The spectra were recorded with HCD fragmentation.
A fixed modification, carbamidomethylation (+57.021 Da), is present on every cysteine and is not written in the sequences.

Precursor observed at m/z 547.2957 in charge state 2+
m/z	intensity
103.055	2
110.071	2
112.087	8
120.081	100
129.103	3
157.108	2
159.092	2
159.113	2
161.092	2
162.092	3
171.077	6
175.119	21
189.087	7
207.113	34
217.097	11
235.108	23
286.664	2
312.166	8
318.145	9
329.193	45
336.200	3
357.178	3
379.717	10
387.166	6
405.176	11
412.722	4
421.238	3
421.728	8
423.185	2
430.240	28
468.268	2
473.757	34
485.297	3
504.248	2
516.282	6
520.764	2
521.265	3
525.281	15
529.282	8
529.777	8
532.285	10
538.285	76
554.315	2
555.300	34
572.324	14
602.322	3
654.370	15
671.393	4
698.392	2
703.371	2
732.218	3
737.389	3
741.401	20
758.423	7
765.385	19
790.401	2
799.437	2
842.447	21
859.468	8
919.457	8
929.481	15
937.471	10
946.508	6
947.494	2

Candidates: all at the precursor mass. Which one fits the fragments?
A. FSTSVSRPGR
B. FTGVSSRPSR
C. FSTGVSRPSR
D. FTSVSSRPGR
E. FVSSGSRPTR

(A)

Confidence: 99%
Peak labels:
| m/z | ion |
|---|---|
| 120.081 | imm F |
| 538.285 | p-H2O++ |
| 329.193 | y3 |
| 207.113 | a2 |
| 473.757 | y9++ |
| 555.300 | y5-NH3 |
| 430.240 | y8++ |
| 235.108 | b2 |
| 175.119 | y1 |
| 842.447 | y8-NH3 |
| 741.401 | y7-NH3 |
| 765.385 | b7 |
| 929.481 | y9-NH3 |
| 654.370 | y6-NH3 |
| 572.324 | y5 |
| 217.097 | b2-H2O |
| 405.176 | b4-H2O |
| 379.717 | y7++ |
| 318.145 | b3-H2O |
| 421.728 | y8-NH3++ |
| 859.468 | y8 |
| 112.087 | imm R-NH3 |
| 919.457 | b9 |
| 312.166 | y3-NH3 |
| 758.423 | y7 |
| 189.087 | internal ST |
| 946.508 | y9 |
| 171.077 | internal ST-H2O |
| 671.393 | y6 |
| 336.200 | y6++ |
| 421.238 | y8-H2O++ |
| 485.297 | y4 |
| 737.389 | a7 |
| 423.185 | b4 |
| 286.664 | y5++ |
| 161.092 | internal ST-CO |
| 468.268 | y4-NH3 |
| 157.108 | y1-H2O |
| 504.248 | b5-H2O |
| 554.315 | y5-H2O |